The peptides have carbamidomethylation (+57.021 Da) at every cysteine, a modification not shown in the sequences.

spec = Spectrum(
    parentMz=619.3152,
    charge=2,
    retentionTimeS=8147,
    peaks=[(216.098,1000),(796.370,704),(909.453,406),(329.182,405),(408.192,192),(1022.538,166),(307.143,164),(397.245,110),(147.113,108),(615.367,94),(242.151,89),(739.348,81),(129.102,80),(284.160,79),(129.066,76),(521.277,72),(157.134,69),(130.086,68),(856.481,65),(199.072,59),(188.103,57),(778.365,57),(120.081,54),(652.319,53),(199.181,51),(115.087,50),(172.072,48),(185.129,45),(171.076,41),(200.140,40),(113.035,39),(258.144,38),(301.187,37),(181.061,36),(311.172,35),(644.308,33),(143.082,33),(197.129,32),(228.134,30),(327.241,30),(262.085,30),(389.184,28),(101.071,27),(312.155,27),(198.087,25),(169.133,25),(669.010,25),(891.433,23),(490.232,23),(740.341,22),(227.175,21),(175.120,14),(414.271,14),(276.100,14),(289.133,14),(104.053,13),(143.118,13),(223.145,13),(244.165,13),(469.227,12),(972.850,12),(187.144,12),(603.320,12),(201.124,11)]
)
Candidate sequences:
1. TNLLGSMLTCK, 99%
Calculated monoisotopic mass: 1236.6206 Da; Explained intensity: 76%; Bonds covered: 9 of 10; Protein's organism: Homo sapiens; Observed mass: 1236.616 Da
Ion assignments:
| m/z | ion |
|---|---|
| 216.098 | b_2 |
| 796.370 | y_7 |
| 909.453 | y_8 |
| 329.182 | b_3 |
| 408.192 | y_3 |
| 1022.538 | y_9 |
| 307.143 | y_2 |
| 147.113 | y_1 |
| 739.348 | y_6 |
| 129.102 | y_1-18 |
| 521.277 | y_4 |
| 130.086 | y_1-17 |
| 199.072 | b_2-17 |
| 188.103 | a_2 |
| 778.365 | y_7-18 |
| 652.319 | y_5 |
| 199.181 | internal LL-28 |
| 200.140 | internal NL-28 |
| 258.144 | internal LGS |
| 301.187 | a_3 |
| 311.172 | b_3-18 |
| 228.134 | internal NL |
| 262.085 | internal TC |
| 389.184 | internal LGSM |
| 312.155 | b_3-17 |
| 198.087 | b_2-18 |
| 227.175 | internal LL |
| 276.100 | internal GSM |
| 289.133 | y_2-18 |
| 104.053 | M immonium |

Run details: Species: Homo sapiens. The sample: method: Q Exactive, LC-MS/MS. Acquired with HCD fragmentation.